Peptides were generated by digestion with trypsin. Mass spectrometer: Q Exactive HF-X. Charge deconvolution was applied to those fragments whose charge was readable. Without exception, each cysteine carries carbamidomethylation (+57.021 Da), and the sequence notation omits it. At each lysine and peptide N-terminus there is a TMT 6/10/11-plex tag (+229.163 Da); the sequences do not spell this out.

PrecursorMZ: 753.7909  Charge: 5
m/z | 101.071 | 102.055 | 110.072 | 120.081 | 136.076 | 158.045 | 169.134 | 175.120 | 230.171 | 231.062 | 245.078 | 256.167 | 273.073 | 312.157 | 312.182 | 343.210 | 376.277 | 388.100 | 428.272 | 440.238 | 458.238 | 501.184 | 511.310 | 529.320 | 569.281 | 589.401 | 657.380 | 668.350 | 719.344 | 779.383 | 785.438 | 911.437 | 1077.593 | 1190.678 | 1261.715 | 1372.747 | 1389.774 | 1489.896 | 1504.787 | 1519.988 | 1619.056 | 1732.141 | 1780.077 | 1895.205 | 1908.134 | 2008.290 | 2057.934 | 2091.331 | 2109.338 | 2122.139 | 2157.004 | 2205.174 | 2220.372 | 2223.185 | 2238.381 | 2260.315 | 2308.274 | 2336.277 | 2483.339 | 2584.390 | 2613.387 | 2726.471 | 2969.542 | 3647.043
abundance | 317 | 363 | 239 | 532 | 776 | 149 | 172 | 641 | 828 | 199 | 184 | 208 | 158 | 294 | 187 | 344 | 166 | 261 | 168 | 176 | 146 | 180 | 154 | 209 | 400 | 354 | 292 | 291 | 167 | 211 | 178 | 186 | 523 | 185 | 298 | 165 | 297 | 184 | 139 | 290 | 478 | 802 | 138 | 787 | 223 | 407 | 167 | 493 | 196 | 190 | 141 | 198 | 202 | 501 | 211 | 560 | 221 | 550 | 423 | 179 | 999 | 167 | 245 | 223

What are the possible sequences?
ASESDAEIKDMKETIFELEDQVEQHR (prob. 0.99)

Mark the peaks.
101.071 = immonium Q | 102.055 = immonium E | 110.072 = immonium H | 120.081 = immonium F | 175.120 = y1 | 230.171 = cleaved tag | 312.182 = y2 | 440.238 = y3 | 569.281 = y4 | 668.350 = y5 | 719.344 = b5 | 779.383 = y6-NH3 | 911.437 = y7 | 1372.747 = b9-NH3 | 1389.774 = b9 | 1504.787 = b10 | 2122.139 = b13 | 2205.174 = b14-H2O | 2223.185 = b14 | 2308.274 = a15 | 2336.277 = b15 | 2483.339 = b16 | 2969.542 = b20

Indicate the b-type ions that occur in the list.
b5, b9, b10, b13, b14, b15, b16 and b20.